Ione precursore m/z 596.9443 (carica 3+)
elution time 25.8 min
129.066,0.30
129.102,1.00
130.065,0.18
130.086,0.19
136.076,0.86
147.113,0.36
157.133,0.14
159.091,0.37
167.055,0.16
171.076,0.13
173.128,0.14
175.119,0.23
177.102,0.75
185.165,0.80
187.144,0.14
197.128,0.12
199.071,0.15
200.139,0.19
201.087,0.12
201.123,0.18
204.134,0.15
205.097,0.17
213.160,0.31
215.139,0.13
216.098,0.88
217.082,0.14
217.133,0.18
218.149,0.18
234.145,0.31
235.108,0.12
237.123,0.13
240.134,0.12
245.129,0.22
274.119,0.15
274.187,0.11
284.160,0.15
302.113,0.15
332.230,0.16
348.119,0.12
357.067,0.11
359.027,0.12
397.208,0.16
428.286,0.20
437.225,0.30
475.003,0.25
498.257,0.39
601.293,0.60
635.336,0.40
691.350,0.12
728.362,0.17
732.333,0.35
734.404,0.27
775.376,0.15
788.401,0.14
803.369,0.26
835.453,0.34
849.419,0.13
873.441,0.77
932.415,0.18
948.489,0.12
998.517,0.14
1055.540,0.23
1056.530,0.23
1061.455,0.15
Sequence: IRDTDMAEEMVTYSK
Certainty: very high
Formula: C74H121N19O28S2
Intensity explained: 31%
Order not fixed by the main ion series: I1-D5, M10-V11
Assignments:
129.066,0.30 ?
129.102,1.00 y1-H2O
130.065,0.18 ?
130.086,0.19 y1-NH3
136.076,0.86 Y immonium
147.113,0.36 y1
157.133,0.14 ?
159.091,0.37 ?
167.055,0.16 ?
171.076,0.13 ?
173.128,0.14 ?
175.119,0.23 ?
177.102,0.75 ?
185.165,0.80 ?
187.144,0.14 ?
197.128,0.12 ?
199.071,0.15 ?
200.139,0.19 ?
201.087,0.12 ?
201.123,0.18 ?
204.134,0.15 ?
205.097,0.17 ?
213.160,0.31 ?
215.139,0.13 ?
216.098,0.88 ?
217.082,0.14 ?
217.133,0.18 ?
218.149,0.18 ?
234.145,0.31 y2
235.108,0.12 ?
237.123,0.13 ?
240.134,0.12 ?
245.129,0.22 ?
274.119,0.15 ?
274.187,0.11 ?
284.160,0.15 ?
302.113,0.15 ?
332.230,0.16 ?
348.119,0.12 internal TDM
357.067,0.11 ?
359.027,0.12 ?
397.208,0.16 y3
428.286,0.20 ?
437.225,0.30 ?
475.003,0.25 ?
498.257,0.39 y4
601.293,0.60 b5
635.336,0.40 ?
691.350,0.12 ?
728.362,0.17 y6
732.333,0.35 b6
734.404,0.27 ?
775.376,0.15 a7
788.401,0.14 ?
803.369,0.26 b7
835.453,0.34 ?
849.419,0.13 ?
873.441,0.77 ?
932.415,0.18 b8
948.489,0.12 ?
998.517,0.14 ?
1055.540,0.23 ?
1056.530,0.23 ?
1061.455,0.15 b9

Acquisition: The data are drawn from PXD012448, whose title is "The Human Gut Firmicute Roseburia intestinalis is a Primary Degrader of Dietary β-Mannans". Derived from Roseburia intestinalis L1-82. Conditions of this sample: strain: L1-82; genome: PRJNA30005; medium: YCFA with 0.5% glucose; time: mid-exponential phase. Protein digestion was performed with trypsin. MS instrument: Q Exactive | fragmentation: HCD.